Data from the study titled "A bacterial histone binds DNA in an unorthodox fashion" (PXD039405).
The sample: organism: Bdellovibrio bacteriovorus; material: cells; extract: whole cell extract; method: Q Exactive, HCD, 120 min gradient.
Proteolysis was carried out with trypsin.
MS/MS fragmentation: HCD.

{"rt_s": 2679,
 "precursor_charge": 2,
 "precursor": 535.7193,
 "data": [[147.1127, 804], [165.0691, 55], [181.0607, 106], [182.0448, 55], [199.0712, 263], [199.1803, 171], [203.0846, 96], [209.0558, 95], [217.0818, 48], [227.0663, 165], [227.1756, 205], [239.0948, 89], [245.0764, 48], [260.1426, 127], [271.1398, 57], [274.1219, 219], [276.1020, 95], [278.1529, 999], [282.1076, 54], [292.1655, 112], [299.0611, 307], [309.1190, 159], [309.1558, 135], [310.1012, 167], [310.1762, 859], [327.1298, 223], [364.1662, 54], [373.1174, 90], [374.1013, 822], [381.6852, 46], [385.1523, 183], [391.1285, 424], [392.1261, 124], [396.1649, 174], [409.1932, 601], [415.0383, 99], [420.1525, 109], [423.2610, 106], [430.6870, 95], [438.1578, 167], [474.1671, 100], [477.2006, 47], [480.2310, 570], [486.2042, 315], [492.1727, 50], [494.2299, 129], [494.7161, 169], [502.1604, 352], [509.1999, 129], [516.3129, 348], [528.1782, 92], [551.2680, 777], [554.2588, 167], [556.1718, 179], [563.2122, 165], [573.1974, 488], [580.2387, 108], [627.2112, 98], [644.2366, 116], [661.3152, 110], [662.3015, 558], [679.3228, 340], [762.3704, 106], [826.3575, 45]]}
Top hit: EDM[Oxidation]QAAMMK [secure]
Mods: oxidation on M3
Chemical formula: C41H71N11O16S3
Calculated mass: 1069.4242 Da
Precursor mass error: -0.2 ppm
Labelled peaks:
- 147.1127: y1
- 278.1529: y2
- 409.1932: y3
- 480.2310: y4
- 551.2680: y5
- 679.3228: y6
- 826.3575: y7
- 245.0764: b2
- 260.1426: y2-H2O
- 662.3015: y6-NH3
- 227.0663: b2-H2O
- 374.1013: b3-H2O
- 502.1604: b4-H2O
- 573.1974: b5-H2O
- 644.2366: b6-H2O
- 217.0818: a2
- 203.0846: int(AM)
- 271.1398: int(QAA)
- 274.1219: int(AAM)
- 276.1020: int(M[Oxidation]Q)
- 391.1285: int(DM[Oxidation]Q)